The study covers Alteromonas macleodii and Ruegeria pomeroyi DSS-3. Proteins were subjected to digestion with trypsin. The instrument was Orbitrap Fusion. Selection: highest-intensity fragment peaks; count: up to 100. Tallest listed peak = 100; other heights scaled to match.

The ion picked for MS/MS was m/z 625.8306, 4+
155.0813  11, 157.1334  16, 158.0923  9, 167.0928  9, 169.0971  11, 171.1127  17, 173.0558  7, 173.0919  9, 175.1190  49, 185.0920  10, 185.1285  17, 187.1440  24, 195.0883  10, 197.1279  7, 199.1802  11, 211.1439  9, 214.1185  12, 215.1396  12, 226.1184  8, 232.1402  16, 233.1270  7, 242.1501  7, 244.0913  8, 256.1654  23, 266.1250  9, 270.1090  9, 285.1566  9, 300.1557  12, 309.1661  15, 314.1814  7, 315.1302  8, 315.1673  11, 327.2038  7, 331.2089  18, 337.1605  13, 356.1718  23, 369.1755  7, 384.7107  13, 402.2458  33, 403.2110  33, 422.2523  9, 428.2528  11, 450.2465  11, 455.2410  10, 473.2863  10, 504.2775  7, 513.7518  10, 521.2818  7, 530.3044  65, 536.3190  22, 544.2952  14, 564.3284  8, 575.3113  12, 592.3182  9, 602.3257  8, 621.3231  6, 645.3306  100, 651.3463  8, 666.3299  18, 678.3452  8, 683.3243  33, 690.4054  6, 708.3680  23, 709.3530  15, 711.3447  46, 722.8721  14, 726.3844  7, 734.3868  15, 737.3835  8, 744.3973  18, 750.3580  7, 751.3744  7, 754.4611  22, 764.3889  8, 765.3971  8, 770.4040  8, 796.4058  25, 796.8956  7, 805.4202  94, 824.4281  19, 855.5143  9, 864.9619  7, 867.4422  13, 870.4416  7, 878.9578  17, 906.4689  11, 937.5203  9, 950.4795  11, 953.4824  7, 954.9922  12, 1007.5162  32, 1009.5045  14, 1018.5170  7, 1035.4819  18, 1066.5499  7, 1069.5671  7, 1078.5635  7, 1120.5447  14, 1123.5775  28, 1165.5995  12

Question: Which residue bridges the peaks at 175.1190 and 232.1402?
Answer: The gap comes to 57.0212. The residue that fits is glycine (G), residue mass 57.0215.

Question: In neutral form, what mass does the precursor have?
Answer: Evaluating 4 × (m/z − 1.00728) gives 2499.293 Da.

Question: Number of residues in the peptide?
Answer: 25 residues.

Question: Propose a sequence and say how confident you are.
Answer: AALAAGHPVKLDHVDNFVDGAAVGR, 98%

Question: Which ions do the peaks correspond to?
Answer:
175.1190: y1
232.1402: y2
331.2089: y3
402.2458: y4
473.2863: y5
530.3044: y6
645.3306: y7
744.3973: y8
1120.5447: y11
906.4689: y17++
954.9922: y18++
256.1654: b3
327.2038: b4
592.3182: b7
805.4202: b16++
878.9578: b17++
158.0923: y1-NH3
314.1814: y3-NH3
726.3844: y8-H2O
1078.5635: y21-H2O++
870.4416: b17-NH3++
564.3284: a7
621.3231: precursor-H2O++++
242.1501: AAV internal
244.0913: DGA internal
266.1250: AGH internal
315.1302: DGAA internal
337.1605: AAGH internal
Likely interfering peptide: AFHVGGNIATTPGDVVYR, 3+, precursor 625.32. Ions: b3 356.1718, b4 455.2410, y4 536.3190, y5 651.3463, b7 683.3243, y6 708.3680, b8 796.4058, b9 867.4422, y9 1007.5162